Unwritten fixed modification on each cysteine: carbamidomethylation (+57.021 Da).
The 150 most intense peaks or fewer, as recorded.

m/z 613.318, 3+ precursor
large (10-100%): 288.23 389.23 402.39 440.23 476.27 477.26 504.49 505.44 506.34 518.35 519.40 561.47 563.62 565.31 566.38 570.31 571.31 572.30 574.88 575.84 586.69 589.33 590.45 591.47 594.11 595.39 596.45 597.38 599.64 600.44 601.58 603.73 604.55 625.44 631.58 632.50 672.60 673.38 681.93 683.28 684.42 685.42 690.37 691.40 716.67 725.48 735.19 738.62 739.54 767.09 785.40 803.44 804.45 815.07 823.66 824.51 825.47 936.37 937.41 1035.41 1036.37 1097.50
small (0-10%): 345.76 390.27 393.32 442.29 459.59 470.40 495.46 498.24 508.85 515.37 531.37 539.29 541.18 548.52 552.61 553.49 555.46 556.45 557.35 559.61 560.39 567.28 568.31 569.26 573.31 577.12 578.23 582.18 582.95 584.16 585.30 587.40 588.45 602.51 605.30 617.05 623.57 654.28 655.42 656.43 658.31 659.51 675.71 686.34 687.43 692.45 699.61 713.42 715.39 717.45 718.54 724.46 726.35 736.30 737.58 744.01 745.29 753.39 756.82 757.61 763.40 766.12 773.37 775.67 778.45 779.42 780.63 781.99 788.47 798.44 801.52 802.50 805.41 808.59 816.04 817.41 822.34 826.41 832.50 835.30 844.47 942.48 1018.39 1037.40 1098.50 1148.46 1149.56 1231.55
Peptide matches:
1. FCGAEGLSNVITLSTLR [0.99]
Mods: only the fixed ones; Theoretical neutral mass: 1836.9404 Da; Cleavages seen: 9 of 16
Marked peaks:
  288.23 y2
  389.23 y3
  476.27 y4
  589.33 y5
  690.37 y6
  803.44 y7
  552.61 y10²⁺
  735.19 b7
  822.34 b8
  936.37 b9
  1035.41 b10
  518.35 b10²⁺
  1148.46 b11
  574.88 b11²⁺
  625.44 b12²⁺
  681.93 b13²⁺
  725.48 b14²⁺
  571.31 y5-H2O
  785.40 y7-H2O
  823.66 b16-H2O²⁺
  390.27 y3 isotope
  477.26 y4 isotope
  691.40 y6 isotope
  736.30 b7 isotope
  804.45 y7 isotope
  937.41 b9 isotope
  1036.37 b10 isotope
  1149.56 b11 isotope

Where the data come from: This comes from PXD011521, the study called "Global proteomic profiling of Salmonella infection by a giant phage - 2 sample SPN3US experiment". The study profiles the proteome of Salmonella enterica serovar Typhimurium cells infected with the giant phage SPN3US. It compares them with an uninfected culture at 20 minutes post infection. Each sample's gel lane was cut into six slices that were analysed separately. For digestion, trypsin was used. Which instrument? LTQ Orbitrap Velos. MS2 resolution: low (0.5 m/z tolerance).